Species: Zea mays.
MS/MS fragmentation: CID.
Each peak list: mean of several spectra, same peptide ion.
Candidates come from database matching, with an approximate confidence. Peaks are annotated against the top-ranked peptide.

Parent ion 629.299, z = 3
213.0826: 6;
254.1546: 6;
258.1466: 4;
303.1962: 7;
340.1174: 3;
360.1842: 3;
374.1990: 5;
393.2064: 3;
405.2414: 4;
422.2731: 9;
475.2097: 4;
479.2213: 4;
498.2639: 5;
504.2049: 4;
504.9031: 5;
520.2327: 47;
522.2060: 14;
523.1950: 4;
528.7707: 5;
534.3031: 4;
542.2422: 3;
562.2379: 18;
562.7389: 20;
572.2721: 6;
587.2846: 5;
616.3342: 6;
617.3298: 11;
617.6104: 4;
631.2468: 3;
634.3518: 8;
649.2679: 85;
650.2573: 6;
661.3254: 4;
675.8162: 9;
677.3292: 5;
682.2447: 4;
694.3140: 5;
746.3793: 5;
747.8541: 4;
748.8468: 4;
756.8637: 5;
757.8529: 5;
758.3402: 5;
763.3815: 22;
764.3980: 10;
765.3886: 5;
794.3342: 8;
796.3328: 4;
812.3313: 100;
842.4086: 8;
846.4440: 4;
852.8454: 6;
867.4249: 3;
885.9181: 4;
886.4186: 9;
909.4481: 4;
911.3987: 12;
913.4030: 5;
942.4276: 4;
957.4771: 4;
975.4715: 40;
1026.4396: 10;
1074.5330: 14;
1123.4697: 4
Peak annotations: [(520.23, "y4+"), (649.27, "y5+ +E"), (812.33, "y6+ +Y"), (911.40, "y7+ +V"), (1026.44, "y8+ +D"), (1123.47, "y9+ +P"), (562.24, "y9++"), (405.24, "b3+ +KIY"), (634.35, "b5+ +QT"), (763.38, "b6+ +E"), (975.47, "b8+ +PD"), (1074.53, "b9+ +V"), (631.25, "y5-H2O+"), (794.33, "y6-H2O+"), (258.15, "b4-H2O++"), (616.33, "b5-H2O+"), (617.33, "b5-NH3+"), (746.38, "b6-NH3+"), (842.41, "b7-H2O+"), (957.48, "b8-H2O+"), (479.22, "b8-H2O++"), (528.77, "b9-H2O++"), (213.08, "internal-PD"), (475.21, "internal-PDVY"), (522.21, "internal-YQTE"), (562.74, "y9++ iso1"), (764.40, "b6+ iso1"), (765.39, "b6+ iso2")]
Peptide call: KIYQTEPDVYEDTER 99%
PTMs: none
Residues the ladder does not order: K1-Y3, Q4-T5, D12-R15